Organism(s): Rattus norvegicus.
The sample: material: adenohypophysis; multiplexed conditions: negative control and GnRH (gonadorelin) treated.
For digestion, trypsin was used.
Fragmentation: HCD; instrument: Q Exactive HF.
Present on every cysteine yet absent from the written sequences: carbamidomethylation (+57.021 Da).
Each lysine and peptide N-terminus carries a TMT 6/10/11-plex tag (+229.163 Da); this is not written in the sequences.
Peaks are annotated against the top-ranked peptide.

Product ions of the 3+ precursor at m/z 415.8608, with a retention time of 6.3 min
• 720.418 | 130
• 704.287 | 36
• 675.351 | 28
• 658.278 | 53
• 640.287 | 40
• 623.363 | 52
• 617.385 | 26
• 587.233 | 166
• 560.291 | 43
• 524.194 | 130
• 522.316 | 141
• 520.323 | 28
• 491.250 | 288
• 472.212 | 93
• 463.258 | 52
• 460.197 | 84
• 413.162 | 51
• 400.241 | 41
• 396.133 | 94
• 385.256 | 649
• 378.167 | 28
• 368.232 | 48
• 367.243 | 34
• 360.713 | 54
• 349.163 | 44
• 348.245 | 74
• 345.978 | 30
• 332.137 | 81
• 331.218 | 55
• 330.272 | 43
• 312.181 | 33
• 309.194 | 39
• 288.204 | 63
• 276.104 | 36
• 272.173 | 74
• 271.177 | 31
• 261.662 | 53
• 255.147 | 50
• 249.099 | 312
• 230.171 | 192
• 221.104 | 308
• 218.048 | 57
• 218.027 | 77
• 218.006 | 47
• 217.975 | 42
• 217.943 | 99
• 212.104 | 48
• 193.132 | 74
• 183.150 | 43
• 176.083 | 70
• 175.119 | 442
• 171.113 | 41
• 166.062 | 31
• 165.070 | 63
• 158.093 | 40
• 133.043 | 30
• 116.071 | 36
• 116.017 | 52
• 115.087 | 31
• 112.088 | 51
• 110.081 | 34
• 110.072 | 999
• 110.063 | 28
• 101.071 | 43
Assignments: {"immonium H": 110.072, "y1": 175.119, "b2": 491.250, "cleaved tag": 230.171, "y4": 587.233, "y3": 472.212, "b1": 331.218, "y5": 658.278, "a2": 463.258, "immonium R-NH3": 112.088, "y1-NH3": 158.093, "y2": 312.181, "immonium C(cam)": 133.043, "y6++": 378.167}
Call: TCPADCHR
How sure: 99%
Modified residues: only the fixed ones
Calculated monoisotopic mass: 1244.5593 Da
Intensity explained: 39%
Bonds covered: 7 of 7
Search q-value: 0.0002
Measured neutral mass: 1244.561 Da